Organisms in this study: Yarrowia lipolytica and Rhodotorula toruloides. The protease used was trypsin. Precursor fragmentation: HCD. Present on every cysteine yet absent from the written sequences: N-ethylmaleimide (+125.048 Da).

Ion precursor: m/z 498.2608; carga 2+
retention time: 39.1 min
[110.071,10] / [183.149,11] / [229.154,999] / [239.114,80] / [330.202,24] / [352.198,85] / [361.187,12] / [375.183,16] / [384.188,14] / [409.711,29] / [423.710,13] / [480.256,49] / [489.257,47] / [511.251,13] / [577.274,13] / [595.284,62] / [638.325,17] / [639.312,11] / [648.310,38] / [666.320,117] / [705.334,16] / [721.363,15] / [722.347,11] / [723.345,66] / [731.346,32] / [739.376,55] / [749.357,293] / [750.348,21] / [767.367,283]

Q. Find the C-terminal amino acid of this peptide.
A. L/I, that is, leucine or isoleucine.

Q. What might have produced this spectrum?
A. THLQDATPL (0.99)

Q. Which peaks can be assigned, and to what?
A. 229.154 (y2), 330.202 (y3), 239.114 (b2), 352.198 (b3), 480.256 (b4), 595.284 (b5), 666.320 (b6), 767.367 (b7), 384.188 (b7++), 577.274 (b5-H2O), 648.310 (b6-H2O), 749.357 (b7-H2O), 750.348 (b7-NH3), 375.183 (b7-H2O++), 423.710 (b8-H2O++), 638.325 (a6), 739.376 (a7), 489.257 (prec-H2O++), 110.071 (H immonium)